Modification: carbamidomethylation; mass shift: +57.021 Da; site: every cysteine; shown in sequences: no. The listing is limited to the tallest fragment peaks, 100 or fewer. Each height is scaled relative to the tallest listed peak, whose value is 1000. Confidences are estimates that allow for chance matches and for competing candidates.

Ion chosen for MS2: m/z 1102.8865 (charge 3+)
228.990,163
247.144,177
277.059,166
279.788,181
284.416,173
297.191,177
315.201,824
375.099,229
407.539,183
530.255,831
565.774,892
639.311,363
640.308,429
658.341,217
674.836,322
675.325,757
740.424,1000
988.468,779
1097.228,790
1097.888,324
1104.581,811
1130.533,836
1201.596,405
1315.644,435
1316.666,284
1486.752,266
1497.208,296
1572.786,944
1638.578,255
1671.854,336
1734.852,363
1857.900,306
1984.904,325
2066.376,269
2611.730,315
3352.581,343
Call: RAEQDSTTVAAFASSLVSGLNSSASEPAKEPAK [90%]
PTMs: none; Explained intensity: 60%; Protein: N(6)-adenosine-methyltransferase catalytic subunit METTL3 (METTL3, Q86U44); Residues: 179-211; Protein's organism: Homo sapiens
Fragment annotation: [(315.20, "y3"), (740.42, "y7"), (1201.60, "y12"), (1315.64, "y13"), (658.34, "y13^2"), (1572.79, "y16"), (1671.85, "y17"), (988.47, "b9"), (530.26, "b10^2"), (1130.53, "b11"), (565.77, "b11^2"), (639.31, "b12^2"), (674.84, "b13^2"), (1734.85, "b17"), (297.19, "y3-H2O"), (1097.23, "prec-NH3^3")]

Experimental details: The sample derives from Homo sapiens. Digestion of the proteins employed trypsin. The peptide ions were fragmented by HCD.